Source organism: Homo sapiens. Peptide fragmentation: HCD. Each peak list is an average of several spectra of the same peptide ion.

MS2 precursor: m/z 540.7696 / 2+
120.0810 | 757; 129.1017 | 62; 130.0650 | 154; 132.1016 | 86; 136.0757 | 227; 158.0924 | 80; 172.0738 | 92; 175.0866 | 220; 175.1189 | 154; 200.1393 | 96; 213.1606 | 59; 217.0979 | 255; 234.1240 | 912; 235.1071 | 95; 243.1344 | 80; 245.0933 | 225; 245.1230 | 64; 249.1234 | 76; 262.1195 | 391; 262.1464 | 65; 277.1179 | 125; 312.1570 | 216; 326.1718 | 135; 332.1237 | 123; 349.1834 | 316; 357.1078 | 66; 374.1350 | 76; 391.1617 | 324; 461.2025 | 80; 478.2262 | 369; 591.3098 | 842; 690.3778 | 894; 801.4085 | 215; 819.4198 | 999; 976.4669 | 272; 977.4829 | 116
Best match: NFEVLESSR
Est. probability: 0.99
Alternative assignments: none
Monoisotopic mass: 1079.5247 Da | Protein match: Desmocollin-3 (DSC3, Q14574) | Protein's organism: Homo sapiens
Matched peaks: imm. F 120.0810 | y(1)-NH3 158.0924 | y(1) 175.1189 | int(VL) 213.1606 | a(2) 234.1240 | int(LE) 243.1344 | b(2)-NH3 245.0933 | y(2)-NH3 245.1230 | int(FE-CO) 249.1234 | b(2) 262.1195 | int(FE) 277.1179 | y(3) 349.1834 | b(3)-NH3 374.1350 | b(3) 391.1617 | y(4)-NH3 461.2025 | y(4) 478.2262 | y(5) 591.3098 | y(6) 690.3778